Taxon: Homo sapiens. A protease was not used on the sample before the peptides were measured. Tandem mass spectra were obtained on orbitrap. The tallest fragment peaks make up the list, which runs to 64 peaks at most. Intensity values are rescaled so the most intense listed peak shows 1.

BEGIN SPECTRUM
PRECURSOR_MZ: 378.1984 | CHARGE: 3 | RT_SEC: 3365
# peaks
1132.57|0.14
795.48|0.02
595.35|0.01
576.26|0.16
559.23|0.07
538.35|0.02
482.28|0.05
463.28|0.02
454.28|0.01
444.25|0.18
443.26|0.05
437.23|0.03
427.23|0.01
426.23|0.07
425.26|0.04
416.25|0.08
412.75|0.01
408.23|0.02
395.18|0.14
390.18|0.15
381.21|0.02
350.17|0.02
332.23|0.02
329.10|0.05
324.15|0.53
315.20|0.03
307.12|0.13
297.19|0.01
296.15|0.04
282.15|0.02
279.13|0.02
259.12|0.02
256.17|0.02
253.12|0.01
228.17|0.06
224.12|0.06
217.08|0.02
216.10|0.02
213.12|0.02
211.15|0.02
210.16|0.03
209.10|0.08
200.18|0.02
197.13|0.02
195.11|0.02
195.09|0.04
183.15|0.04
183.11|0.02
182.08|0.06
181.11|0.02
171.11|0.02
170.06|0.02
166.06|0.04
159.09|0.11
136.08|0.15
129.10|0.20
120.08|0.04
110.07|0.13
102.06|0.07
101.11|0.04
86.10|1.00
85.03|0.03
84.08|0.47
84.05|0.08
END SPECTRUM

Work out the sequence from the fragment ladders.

For the precursor at m/z 378.1984 in charge state 3+, the neutral mass is 1131.573 Da.

With water plus a proton (19.018) as the starting point, the y ladder from the C-terminus reads:
y1 182.08: +163.06 = Y
y2 253.12: +71.04 = A
y3 390.18: +137.06 = H
y4 576.26: +186.08 = W
From the last y ion to the intact peptide (MH+): 556.32 = a gap of unknown composition

Reading from the N-terminal end, the b series starts at a proton (1.007):
b2 228.17: +227.16 = perhaps K + V (order unknown)
b3 315.20: +87.03 = S
b4 444.25: +129.05 = E

Joining the ladders at b 444.25 and y 576.26: 113.08 = L/I

Sequence with mass gaps: <gap 227.16>SELWHAY. Any L could be I.

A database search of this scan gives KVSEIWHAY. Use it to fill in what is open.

- KV: calculated 227.163, observed 227.16
Calculated mass 1131.571 Da; observed 1131.573 Da.

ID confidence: very strong
Peaks accounted for: 86.10 imm. L/I; 324.15 internal-WH; 84.08 imm. K-NH3; 444.25 b4; 576.26 y4; 136.08 imm. Y; 390.18 y3; 395.18 internal-WHA; 1132.57 p; 110.07 imm. H; 159.09 imm. W; 416.25 a4; 84.05 imm. E-H2O; 209.10 internal-HA; 102.06 imm. E; 426.23 b4-H2O; 182.08 y1; 228.17 b2; 296.15 internal-WH-CO; 101.11 a1; 315.20 b3; 210.16 b2-H2O; 437.23 internal-IWH; 181.11 internal-HA-CO; 200.18 a2; 211.15 b2-NH3; 217.08 internal-SE; 297.19 b3-H2O; 253.12 y2